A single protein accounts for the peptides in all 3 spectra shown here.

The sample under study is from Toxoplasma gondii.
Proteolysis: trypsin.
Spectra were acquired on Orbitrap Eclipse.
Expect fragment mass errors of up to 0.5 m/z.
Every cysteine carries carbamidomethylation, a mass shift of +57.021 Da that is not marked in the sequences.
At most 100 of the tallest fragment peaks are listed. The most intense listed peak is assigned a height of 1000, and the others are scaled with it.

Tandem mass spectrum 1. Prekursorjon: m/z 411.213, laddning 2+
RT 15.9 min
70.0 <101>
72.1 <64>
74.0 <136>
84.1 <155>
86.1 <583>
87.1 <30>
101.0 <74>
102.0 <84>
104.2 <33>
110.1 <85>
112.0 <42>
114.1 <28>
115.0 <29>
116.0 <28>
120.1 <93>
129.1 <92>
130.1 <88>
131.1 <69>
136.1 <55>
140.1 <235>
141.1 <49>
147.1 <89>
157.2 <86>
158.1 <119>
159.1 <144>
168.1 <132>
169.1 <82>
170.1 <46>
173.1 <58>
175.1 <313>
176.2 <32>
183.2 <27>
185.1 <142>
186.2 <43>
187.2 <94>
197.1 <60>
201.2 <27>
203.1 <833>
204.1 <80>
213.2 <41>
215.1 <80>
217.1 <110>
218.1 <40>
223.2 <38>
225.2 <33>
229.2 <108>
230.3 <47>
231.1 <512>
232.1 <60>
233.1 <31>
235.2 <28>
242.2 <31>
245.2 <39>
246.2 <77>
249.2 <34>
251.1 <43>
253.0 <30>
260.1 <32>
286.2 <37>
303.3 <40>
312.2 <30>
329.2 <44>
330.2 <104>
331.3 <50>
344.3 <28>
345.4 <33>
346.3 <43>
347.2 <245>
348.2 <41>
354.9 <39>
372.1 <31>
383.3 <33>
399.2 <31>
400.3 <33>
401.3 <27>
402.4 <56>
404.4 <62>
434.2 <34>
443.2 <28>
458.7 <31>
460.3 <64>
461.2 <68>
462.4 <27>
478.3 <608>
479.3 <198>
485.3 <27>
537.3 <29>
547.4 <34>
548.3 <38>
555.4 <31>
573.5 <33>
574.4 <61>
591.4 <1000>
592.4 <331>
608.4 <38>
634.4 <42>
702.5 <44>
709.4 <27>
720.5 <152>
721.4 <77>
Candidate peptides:
* TEIMTAR (99%)
Assigned peaks: {"74.0": "a1", "86.1": "imm L/I", "104.2": "imm M", "157.2": "y1-H2O", "158.1": "y1-NH3", "175.1": "y1", "203.1": "a2", "229.2": "y2-NH3", "231.1": "b2", "246.2": "y2", "330.2": "y3-NH3", "344.3": "b3", "347.2": "y3", "460.3": "y4-H2O", "461.2": "y4-NH3", "462.4": "y4-NH3 isotope", "478.3": "y4", "479.3": "y4 isotope", "574.4": "y5-NH3", "591.4": "y5", "592.4": "y5 isotope", "720.5": "y6", "721.4": "y6 isotope"}

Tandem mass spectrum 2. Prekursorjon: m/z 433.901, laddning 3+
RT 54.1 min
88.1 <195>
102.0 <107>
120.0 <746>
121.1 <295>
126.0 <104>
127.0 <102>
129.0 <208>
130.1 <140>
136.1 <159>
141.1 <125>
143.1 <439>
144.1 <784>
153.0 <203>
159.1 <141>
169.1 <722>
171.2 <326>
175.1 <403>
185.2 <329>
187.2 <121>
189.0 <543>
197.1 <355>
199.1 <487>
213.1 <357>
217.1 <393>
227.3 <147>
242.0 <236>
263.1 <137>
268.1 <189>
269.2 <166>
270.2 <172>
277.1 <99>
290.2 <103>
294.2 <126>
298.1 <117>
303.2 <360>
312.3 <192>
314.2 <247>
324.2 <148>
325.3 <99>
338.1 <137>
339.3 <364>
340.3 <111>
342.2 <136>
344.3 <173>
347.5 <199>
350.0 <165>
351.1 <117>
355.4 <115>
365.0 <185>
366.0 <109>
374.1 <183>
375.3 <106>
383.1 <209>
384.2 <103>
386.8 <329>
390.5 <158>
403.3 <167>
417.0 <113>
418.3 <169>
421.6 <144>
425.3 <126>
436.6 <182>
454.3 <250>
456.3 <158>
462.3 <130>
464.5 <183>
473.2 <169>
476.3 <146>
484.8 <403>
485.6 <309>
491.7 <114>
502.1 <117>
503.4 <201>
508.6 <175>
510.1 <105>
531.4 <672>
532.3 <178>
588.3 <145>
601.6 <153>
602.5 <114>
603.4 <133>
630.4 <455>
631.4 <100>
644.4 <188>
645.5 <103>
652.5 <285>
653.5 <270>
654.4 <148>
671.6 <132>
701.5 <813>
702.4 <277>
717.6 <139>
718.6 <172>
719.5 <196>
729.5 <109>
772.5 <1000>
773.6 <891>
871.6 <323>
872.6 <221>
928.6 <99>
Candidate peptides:
* DTDPVAAVLDRK (99%)
Assigned peaks: {"88.1": "a1", "189.0": "a2", "199.1": "b2-H2O", "217.1": "b2", "303.2": "y2", "314.2": "b3-H2O", "386.8": "y7^2", "418.3": "y3", "484.8": "y9^2", "531.4": "y4", "532.3": "y4 isotope", "630.4": "y5", "631.4": "y5 isotope", "701.5": "y6", "702.4": "y6 isotope", "772.5": "y7", "871.6": "y8", "872.6": "y8 isotope"}

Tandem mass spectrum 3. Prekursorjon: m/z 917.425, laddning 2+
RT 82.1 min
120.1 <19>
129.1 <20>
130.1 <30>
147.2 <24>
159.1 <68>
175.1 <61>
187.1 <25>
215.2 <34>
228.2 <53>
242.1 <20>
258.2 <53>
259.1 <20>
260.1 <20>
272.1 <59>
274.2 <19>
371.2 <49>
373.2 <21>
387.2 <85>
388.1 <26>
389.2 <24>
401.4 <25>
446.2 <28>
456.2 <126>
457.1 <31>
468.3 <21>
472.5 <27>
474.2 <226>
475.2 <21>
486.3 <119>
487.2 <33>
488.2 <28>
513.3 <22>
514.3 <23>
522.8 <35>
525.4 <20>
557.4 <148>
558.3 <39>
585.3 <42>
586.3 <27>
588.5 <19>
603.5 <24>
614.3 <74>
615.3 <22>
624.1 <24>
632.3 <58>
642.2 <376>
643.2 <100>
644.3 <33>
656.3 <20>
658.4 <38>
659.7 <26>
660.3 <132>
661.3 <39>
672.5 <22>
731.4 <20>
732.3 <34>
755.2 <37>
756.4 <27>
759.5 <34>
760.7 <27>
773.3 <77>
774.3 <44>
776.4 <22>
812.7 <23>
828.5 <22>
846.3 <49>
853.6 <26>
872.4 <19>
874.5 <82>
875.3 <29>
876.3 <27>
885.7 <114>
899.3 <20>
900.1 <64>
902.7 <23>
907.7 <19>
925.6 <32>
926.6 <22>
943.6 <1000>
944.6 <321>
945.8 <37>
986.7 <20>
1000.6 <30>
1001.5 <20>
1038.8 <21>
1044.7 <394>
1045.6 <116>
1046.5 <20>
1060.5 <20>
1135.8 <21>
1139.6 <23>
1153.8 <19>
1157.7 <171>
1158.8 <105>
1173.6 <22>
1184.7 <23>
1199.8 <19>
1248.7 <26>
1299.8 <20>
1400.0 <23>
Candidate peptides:
* CQDSWLTPSSDAPTIR (98%)
Assigned peaks: {"159.1": "imm W", "175.1": "y1", "272.1": "b2-NH3", "387.2": "b3-NH3", "388.1": "b3-NH3 isotope", "468.3": "y4-H2O", "474.2": "b4-NH3", "475.2": "b4-NH3 isotope", "486.3": "y4", "487.2": "y4 isotope", "557.4": "y5", "558.3": "y5 isotope", "660.3": "b5-NH3", "661.3": "b5-NH3 isotope", "759.5": "y7", "773.3": "b6-NH3", "774.3": "b6-NH3 isotope", "874.5": "b7-NH3", "875.3": "b7-NH3 isotope", "925.6": "y9-H2O", "943.6": "y9", "944.6": "y9 isotope", "1044.7": "y10", "1045.6": "y10 isotope", "1139.6": "y11-H2O", "1157.7": "y11", "1158.8": "y11 isotope"}

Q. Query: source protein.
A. Microtubule associated protein SPM2 (SPM2, S8GR18).

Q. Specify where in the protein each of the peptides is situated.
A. DTDPVAAVLDRK (102-113), TEIMTAR (219-225), CQDSWLTPSSDAPTIR (296-311).

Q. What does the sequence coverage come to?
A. The peptides include 35 of the 357 residues of the protein (10%).